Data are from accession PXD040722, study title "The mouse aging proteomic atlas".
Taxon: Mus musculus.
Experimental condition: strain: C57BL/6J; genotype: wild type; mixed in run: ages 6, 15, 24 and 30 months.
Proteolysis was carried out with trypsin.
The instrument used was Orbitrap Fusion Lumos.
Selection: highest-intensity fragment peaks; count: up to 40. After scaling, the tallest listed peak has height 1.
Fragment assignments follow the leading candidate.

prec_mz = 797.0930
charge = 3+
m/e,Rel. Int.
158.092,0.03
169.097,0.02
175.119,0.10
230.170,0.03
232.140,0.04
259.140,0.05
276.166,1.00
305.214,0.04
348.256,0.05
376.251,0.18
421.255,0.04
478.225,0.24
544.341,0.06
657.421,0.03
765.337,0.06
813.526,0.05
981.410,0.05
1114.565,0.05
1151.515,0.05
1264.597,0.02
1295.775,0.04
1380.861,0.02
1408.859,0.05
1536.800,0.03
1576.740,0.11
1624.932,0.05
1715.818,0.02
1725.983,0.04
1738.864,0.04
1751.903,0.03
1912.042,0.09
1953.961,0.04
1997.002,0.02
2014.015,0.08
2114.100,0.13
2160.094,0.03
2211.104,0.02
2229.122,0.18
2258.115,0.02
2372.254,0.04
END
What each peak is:
276.17  y2
478.23  y4
376.25  b1
2114.10  b19
1576.74  y16
175.12  y1
1912.04  b17
2014.02  y20
544.34  b3
765.34  y7
1151.52  y11
813.53  b5
1624.93  b14
259.14  y2-NH3
981.41  y9
1408.86  b12
348.26  a1
305.21  intact tag
1725.98  b15
1295.78  b11
158.09  y1-NH3
657.42  b4
1380.86  a12
169.10  int. PA
1715.82  y17-NH3
1264.60  y12
1997.00  y20-NH3
Possible sequences: {"(+304.21)-APAIRPGGTLGLSETADSDTR": "99%"}
Modified residues: a TMTpro tag on the N-terminus
Chemical formula: C94[13C]7H170N28[15N]2O36
Explained intensity: 82%
Cleavages seen: 13 of 20
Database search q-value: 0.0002
From protein: 182 kDa tankyrase-1-binding protein (Tnks1bp1, P58871)
Position in protein: 1576-1596
Species: Mus musculus
Stretches of unproven order: P2-A3, P6-T9, S13-E14, A16-D17, S18-D19